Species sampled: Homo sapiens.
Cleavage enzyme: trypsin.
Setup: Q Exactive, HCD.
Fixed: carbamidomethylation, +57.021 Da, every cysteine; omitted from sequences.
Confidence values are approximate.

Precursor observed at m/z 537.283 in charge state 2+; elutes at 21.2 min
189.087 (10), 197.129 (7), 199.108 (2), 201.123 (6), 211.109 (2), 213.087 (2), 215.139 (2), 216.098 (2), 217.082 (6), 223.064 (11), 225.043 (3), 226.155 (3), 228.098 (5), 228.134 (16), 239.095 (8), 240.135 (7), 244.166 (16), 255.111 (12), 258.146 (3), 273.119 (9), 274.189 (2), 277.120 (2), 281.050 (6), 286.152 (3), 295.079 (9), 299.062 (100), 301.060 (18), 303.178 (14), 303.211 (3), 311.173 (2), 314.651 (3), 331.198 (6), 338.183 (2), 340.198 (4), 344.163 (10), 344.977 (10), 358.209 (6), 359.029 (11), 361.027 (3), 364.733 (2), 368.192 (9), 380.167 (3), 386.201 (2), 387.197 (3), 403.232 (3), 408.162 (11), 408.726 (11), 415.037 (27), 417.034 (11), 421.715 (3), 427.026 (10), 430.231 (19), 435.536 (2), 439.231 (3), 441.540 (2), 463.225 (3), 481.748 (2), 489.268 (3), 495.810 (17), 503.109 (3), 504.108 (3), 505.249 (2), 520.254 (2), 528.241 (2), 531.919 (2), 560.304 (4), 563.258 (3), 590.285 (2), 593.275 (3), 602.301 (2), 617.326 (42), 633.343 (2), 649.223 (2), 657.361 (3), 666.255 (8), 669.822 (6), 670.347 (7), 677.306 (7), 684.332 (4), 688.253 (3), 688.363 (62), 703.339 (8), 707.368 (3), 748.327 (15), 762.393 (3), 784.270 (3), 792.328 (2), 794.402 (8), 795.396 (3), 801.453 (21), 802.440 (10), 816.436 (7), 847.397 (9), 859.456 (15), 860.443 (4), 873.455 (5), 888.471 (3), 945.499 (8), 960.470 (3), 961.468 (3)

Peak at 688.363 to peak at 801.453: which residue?
The spacing comes out at 113.090. That corresponds to leucine or isoleucine (L/I), residue mass 113.084.

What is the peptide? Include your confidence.
GAGSIAGASASPK
Conf.: near certain, 99%
Competing matches: none in contention

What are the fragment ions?
216.098	int AGS
226.155	y2-H2O
240.135	int GSI-H2O
244.166	y2
255.111	b4-H2O
258.146	int GSI
273.119	b4
331.198	y3
358.209	a5
368.192	b5-H2O
386.201	b5
439.231	b6-H2O
489.268	y5
560.304	y6
617.326	y7
670.347	y8-H2O
688.363	y8
801.453	y9
888.471	y10
945.499	y11

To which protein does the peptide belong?
Desmoplakin (DSP, P15924), residues 2014 to 2026.

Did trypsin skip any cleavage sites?
Missed cleavages: none.

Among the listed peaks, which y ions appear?
y2, y3, y5, y6, y7, y8, y9, y10 and y11.